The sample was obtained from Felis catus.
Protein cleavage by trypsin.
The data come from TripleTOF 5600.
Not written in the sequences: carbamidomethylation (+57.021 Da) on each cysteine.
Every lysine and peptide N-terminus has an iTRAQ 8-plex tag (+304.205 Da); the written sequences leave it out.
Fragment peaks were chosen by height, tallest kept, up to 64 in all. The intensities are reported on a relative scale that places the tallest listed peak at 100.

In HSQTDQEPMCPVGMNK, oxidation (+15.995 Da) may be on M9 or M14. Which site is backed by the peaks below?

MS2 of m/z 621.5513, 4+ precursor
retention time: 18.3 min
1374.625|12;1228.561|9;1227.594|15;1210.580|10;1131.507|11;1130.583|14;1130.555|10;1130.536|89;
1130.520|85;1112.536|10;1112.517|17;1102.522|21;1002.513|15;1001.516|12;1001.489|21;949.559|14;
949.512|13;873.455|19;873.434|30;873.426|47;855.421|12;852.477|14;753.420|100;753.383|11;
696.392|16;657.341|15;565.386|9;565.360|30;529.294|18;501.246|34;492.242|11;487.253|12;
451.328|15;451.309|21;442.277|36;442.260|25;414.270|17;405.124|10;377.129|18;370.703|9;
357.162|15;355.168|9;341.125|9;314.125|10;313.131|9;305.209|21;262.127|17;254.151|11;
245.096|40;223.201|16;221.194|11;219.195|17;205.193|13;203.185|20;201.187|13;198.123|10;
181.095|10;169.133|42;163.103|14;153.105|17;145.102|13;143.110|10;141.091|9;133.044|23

Judged by y3 at 696.392, y4 at 753.420 and y5 at 852.477, the fit is to M9 and not to M14. Assigned site M9: HSQTDQEPM[Oxidation]CPVGMNK.

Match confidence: 99%
Assigned peaks: 133.044 is C(cam) immonium | 245.096 is PM[Oxidation] internal | 254.151 is PVG internal | 370.703 is b4-H2O 2+ | 405.124 is PM[Oxidation]C internal | 414.270 is a1 | 442.277 is b1 | 451.309 is y1 | 492.242 is b6-H2O 2+ | 501.246 is b6 2+ | 529.294 is b2 | 565.360 is y2 | 696.392 is y3 | 753.420 is y4 | 852.477 is y5 | 855.421 is b5-H2O | 873.434 is b5 | 949.559 is y6 | 1001.489 is b6 | 1112.536 is b7-H2O | 1130.536 is b7 | 1210.580 is b8-NH3 | 1227.594 is b8 | 1374.625 is b9